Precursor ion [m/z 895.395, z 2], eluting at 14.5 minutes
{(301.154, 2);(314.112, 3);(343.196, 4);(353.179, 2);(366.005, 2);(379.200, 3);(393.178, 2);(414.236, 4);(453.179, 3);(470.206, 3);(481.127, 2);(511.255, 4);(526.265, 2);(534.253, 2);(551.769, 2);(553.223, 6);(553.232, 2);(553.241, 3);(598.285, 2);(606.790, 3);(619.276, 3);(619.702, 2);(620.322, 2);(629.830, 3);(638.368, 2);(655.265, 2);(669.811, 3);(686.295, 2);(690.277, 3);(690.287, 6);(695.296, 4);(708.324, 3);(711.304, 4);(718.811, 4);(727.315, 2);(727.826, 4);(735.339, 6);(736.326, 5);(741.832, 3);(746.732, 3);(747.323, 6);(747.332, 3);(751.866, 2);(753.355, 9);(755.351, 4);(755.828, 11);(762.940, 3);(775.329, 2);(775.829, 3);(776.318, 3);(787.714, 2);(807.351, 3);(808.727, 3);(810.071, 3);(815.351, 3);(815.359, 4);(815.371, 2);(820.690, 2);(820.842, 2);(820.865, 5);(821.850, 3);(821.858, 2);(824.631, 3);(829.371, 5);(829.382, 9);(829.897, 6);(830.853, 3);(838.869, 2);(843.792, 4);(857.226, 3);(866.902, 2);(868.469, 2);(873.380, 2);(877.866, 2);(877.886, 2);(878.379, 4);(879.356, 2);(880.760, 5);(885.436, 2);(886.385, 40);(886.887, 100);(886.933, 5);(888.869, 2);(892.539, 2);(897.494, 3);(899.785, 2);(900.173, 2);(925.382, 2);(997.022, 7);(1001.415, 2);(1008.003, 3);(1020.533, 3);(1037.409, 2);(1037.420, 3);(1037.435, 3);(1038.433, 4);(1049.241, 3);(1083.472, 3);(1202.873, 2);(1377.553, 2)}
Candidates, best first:
1) QLTADSHPSYHTDGFN [0.99]
Monoisotopic mass: 1788.7703 Da; Matched intensity: 51%; Bonds covered: 9 of 15; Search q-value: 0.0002; Source protein: DnaJ homolog subfamily C member 5 (Dnajc5, P60904); Position in protein: 183-198; Measured neutral mass: 1788.775 Da
Identified fragments: b3 at 343.196 | b4 at 414.236 | b5-H2O at 511.255 | y5 at 553.223 | b6-H2O at 598.285 | b11++ at 619.276 | b12++ at 669.811 | y6 at 690.287 | b13-NH3++ at 718.811 | b13++ at 727.315 | b7-H2O at 735.339 | b7-NH3 at 736.326 | b14-NH3++ at 747.323 | b7 at 753.355 | b14++ at 755.828 | b15-NH3++ at 820.842 | b15++ at 829.371 | precursor-H2O++ at 886.385 | precursor-NH3++ at 886.887 | y9 at 1037.435 | y9 M+1 at 1038.433 | b10-NH3 at 1083.472

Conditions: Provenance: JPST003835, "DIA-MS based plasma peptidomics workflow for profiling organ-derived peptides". Organism: Mus musculus. The sample: material: kidney; extract: endogenous peptide extract. Protease: none. Spectrometer: timsTOF HT.